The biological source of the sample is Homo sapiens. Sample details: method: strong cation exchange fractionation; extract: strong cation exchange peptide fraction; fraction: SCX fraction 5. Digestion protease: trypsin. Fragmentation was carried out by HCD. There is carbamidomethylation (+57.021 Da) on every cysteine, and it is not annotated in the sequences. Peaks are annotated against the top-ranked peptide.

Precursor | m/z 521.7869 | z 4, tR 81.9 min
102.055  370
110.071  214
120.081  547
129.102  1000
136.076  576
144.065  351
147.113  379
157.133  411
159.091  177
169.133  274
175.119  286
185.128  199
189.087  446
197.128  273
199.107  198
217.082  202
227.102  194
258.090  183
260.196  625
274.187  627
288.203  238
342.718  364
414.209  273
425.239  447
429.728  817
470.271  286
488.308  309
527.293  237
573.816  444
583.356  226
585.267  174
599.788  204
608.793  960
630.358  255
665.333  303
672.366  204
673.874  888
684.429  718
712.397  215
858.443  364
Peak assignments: immonium E (102.055), y1-18 (129.102), y1 (147.113), y2 (260.196), y6^2 (342.718), b3 (414.209), internal-PVLD (425.239), y4 (488.308), b4 (527.293), b10-18^2 (599.788), b10^2 (608.793), b11^2 (665.333), y6 (684.429)
Peptide: REQLTETDKDIAPVLDLK
Certainty: 99%
Chemical formula: C90H154N24O32
Calculated mass: 2083.1161 Da
Mass error: +1.1 ppm
Backbone bonds with an ion: 8 of 17
Neutral mass: 2083.118 Da